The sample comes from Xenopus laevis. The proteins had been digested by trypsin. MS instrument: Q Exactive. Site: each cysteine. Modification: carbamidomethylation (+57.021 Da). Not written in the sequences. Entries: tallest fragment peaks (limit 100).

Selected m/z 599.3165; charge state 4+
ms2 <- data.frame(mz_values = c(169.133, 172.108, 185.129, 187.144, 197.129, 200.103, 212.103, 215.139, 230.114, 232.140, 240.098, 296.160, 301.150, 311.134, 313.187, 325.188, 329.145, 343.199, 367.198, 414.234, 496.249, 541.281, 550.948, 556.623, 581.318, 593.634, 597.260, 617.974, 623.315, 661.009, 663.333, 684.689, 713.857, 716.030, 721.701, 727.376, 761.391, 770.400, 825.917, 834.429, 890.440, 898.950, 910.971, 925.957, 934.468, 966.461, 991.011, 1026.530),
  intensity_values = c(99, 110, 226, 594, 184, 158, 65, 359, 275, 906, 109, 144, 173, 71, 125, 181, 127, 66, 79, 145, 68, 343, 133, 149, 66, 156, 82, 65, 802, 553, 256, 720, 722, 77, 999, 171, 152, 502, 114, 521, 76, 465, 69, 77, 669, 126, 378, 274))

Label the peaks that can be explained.
internal QA-CO at 172.108, internal AL at 185.129, a2 at 187.144, b2-H2O at 197.129, internal QA at 200.103, internal TQ-H2O at 212.103, b2 at 215.139, internal TQ at 230.114, y2 at 232.140, internal TQA at 301.150, internal AEQ-H2O at 311.134, internal QAL at 313.187, b3-H2O at 325.188, internal AEQ at 329.145, b3 at 343.199, b4 at 414.234, y14³⁺ at 556.623, y5 at 597.260, y16³⁺ at 623.315, y17³⁺ at 661.009, y11²⁺ at 663.333, y18³⁺ at 684.689, y12²⁺ at 713.857, b19³⁺ at 721.701, y19³⁺ at 727.376, y13-H2O²⁺ at 761.391, y13²⁺ at 770.400, y14-NH3²⁺ at 825.917, y14²⁺ at 834.429, y15-NH3²⁺ at 890.440, y15²⁺ at 898.950, y16-NH3²⁺ at 925.957, y16²⁺ at 934.468, y17²⁺ at 991.011, y18²⁺ at 1026.530

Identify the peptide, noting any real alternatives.
LTQALAEQLTKPARFEYSN[Deamidated]GR
Estimated probability: 0.98

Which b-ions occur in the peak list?
b2, b3, b4 and b19.

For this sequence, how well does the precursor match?
The expected m/z is 599.3158, making the error +1.2 ppm.